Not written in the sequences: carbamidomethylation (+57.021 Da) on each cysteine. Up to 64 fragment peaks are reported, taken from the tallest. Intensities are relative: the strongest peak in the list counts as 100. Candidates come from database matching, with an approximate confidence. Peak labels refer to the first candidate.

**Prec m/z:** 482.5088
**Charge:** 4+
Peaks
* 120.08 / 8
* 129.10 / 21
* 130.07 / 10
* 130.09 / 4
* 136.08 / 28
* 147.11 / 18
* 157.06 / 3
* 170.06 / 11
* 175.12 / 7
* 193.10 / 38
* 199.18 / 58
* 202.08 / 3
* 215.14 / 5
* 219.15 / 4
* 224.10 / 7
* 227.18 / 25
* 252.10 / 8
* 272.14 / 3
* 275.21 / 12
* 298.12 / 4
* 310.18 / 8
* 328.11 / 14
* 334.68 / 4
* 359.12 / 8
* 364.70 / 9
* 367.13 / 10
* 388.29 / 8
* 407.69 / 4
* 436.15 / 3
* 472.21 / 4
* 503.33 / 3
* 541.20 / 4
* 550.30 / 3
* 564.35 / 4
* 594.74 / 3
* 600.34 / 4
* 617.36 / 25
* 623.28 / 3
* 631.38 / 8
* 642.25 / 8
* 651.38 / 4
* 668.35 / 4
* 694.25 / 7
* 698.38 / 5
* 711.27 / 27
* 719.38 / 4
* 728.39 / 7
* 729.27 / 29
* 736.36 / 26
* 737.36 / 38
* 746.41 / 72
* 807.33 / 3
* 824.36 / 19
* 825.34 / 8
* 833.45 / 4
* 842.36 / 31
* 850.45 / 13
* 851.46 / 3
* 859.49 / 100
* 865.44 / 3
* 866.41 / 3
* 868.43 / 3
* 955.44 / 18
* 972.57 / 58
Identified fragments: 147.11: y1, 275.21: y2, 388.29: y3, 617.36: y5, 746.41: y6, 859.49: y7, 972.57: y8, 202.08: b2, 541.20: b5, 642.25: b6, 729.27: b7, 842.36: b8, 955.44: b9, 129.10: y1-H2O, 130.09: y1-NH3, 728.39: y6-H2O, 364.70: y6-H2O^2, 711.27: b7-H2O, 824.36: b8-H2O, 825.34: b8-NH3, 199.18: LI-CO internal, 227.18: LI internal, 359.12: END internal, 472.21: LEND internal
Leading candidate: SNSHDTSLILLENDIKK (0.99)
PTMs: none
Calculated mass: 1926.0058 Da
Mass error: +0.1 ppm
Cleavages seen: 12 of 16
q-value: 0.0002
Precursor neutral mass: 1926.006 Da

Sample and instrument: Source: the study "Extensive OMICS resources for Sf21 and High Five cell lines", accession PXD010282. The study's record names Spodoptera frugiperda and Trichoplusia ni. Experimental condition: strain: High Five; material: cells; extract: tryptic peptides, high pH reversed-phase prefractionated; method: MaxQuant Andromeda peak list, HCD FTMS. The enzyme used for digestion was trypsin. Peaks come from MaxQuant's processed lists, in which most multiply charged fragments are given as 1+.